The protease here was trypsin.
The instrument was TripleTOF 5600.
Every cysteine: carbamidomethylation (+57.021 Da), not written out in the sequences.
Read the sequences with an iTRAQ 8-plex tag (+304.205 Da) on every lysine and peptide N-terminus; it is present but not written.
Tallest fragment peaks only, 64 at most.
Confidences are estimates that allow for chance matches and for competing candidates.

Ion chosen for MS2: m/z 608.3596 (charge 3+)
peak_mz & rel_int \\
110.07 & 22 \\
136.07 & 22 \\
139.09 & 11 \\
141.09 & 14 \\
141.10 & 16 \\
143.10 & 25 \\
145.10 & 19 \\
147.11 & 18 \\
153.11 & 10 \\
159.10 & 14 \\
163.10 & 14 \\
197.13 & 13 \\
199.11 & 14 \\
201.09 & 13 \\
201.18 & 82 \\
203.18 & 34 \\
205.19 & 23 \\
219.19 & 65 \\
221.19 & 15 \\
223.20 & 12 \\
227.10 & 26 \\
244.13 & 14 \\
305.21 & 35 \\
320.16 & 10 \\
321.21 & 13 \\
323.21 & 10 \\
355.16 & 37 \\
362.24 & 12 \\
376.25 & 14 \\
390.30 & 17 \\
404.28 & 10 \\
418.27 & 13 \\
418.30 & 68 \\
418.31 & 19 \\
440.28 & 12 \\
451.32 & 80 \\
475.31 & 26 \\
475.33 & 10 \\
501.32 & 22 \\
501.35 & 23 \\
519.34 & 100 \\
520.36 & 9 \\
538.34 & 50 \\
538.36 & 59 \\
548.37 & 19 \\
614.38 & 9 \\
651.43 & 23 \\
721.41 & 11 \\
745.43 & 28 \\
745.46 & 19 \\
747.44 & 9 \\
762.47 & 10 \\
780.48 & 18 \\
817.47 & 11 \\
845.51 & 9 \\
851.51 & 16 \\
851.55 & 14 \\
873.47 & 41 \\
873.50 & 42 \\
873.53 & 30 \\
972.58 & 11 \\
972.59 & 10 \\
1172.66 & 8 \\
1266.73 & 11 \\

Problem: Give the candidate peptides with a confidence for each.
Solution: LTPEQVAEISK, 0.99

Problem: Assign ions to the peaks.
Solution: [(305.21, "intact tag"), (355.16, "int(PEQ)"), (390.30, "a1"), (418.30, "b1"), (451.32, "y1"), (519.34, "b2"), (538.36, "y2"), (651.43, "y3"), (745.43, "b4"), (762.47, "y4-18"), (780.48, "y4"), (851.51, "y5"), (873.50, "b5"), (972.58, "b6"), (1172.66, "b8")]

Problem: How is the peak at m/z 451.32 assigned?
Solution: You are looking at y1 at m/z 451.32, which corresponds to the last residue (K), charge 1+.

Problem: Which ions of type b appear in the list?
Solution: b1, b2, b4, b5, b6 and b8.